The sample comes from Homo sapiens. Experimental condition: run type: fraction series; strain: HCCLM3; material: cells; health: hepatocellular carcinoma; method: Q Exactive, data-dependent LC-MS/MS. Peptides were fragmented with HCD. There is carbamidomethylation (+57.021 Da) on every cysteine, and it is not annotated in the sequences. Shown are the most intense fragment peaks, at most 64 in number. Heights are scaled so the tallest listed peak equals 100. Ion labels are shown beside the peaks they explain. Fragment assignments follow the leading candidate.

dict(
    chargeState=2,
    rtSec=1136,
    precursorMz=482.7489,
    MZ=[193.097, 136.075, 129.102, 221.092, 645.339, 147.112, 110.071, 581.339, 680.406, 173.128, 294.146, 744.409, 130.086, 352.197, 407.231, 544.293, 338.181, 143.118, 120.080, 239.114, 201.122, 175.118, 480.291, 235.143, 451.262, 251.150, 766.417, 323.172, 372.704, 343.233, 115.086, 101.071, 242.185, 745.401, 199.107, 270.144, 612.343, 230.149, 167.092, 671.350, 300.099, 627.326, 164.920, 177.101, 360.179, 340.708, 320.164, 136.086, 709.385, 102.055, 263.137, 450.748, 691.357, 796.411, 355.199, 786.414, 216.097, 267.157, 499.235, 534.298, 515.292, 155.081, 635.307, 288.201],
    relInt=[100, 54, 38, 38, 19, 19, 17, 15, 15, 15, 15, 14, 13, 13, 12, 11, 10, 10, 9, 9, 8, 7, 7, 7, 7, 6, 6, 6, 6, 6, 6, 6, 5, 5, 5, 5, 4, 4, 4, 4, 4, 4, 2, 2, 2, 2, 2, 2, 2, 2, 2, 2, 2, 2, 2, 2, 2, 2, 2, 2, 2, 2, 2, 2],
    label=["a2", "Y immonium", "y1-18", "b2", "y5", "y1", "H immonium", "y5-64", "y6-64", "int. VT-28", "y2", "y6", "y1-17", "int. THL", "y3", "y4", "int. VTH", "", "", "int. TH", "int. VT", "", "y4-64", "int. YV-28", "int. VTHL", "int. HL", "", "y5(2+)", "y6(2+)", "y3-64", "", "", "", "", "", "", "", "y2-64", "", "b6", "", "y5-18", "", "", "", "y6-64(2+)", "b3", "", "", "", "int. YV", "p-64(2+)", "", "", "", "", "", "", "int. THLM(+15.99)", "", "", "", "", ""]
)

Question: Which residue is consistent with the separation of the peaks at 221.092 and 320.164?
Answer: For a gap of 99.072, the match is valine (V), with residue mass 99.068.

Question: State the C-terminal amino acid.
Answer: K, lysine.

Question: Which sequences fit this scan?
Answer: GYVTHLM(+15.99)K
Conf.: confident

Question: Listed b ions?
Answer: b2, b3 and b6.